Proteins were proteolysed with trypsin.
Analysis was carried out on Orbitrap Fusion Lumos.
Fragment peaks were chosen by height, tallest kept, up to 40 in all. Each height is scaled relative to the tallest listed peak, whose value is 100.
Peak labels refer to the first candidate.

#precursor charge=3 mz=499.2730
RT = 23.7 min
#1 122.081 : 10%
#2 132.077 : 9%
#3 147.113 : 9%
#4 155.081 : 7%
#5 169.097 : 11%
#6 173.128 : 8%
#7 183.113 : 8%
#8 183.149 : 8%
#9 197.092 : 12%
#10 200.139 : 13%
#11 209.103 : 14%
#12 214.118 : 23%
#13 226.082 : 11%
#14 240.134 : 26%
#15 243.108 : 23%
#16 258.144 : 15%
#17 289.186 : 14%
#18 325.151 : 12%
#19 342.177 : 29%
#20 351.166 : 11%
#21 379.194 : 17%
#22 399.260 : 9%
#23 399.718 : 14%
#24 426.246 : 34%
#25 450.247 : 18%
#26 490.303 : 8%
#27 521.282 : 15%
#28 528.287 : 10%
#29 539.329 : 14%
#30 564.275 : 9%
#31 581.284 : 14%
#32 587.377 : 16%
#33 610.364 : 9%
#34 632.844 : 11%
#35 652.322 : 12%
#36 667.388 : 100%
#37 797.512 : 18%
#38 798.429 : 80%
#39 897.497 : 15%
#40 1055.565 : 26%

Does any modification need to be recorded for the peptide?
The answer is no.

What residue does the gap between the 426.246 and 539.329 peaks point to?
Observed difference: 113.083. Matching residue: leucine or isoleucine (L/I). Residue mass: 113.084.

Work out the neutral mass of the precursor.
M = (m/z − 1.00728) × 3 = 1494.797 Da.

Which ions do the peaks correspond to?
147.113: y1 +K | 289.186: y3 +AA | 426.246: y4 +H | 539.329: y5 +I | 610.364: y6 +A | 667.388: y7 +G | 798.429: y8 +M | 399.718: y8^2+ | 897.497: y9 +V | 1055.565: y11 +GT | 528.287: y11^2+ | 214.118: b2 +VN | 342.177: b3 +Q | 200.139: y2-H2O | 632.844: y13-H2O^2+ | 197.092: b2-NH3 | 325.151: b3-NH3 | 209.103: internal HA | 240.134: internal VGT-H2O | 243.108: internal NQ | 258.144: internal VGT

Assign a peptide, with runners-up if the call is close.
  VNQVGTVMGAIHAAK | near certain, 99%